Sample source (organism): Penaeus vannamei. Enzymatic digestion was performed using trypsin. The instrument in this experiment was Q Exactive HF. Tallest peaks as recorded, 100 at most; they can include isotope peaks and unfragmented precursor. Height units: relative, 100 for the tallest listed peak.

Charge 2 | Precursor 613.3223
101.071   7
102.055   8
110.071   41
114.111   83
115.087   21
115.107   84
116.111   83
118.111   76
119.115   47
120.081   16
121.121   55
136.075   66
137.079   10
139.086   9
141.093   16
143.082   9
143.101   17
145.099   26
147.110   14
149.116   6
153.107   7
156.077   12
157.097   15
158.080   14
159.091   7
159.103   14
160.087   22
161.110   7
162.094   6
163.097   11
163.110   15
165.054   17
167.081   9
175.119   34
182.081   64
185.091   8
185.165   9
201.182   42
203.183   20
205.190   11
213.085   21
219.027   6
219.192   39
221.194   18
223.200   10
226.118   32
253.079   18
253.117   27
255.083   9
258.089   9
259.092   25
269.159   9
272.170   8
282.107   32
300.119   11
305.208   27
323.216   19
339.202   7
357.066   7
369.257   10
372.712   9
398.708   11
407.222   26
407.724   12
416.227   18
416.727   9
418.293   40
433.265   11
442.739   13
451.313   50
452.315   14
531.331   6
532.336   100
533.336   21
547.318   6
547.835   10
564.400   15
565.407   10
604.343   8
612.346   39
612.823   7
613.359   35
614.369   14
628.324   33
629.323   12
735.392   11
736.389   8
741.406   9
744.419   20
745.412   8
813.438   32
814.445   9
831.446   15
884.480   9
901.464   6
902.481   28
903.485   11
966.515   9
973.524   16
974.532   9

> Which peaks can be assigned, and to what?
y1 = 182.081; y2 = 253.117; b1 = 418.293; b2 = 532.336; b4 = 744.419; b5 = 831.446; b6 = 902.481; b7 = 973.524; b5-H2O = 813.438; b6-H2O = 884.480; internal PDS-H2O = 282.107; internal PDS = 300.119; Imm-Y = 136.075; reporter = 114.111; reporter = 115.107; reporter = 116.111; reporter = 118.111; reporter = 119.115; reporter = 121.121; Imm-Y+i = 137.079; b2+i = 533.336; b5-H2O+i = 814.445; b6+i = 903.485; b7+i = 974.532

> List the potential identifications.
(+304.21)-LNPDSAAAY
Confidence in the match: firm
Close rivals: none

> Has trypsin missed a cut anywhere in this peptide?
None present.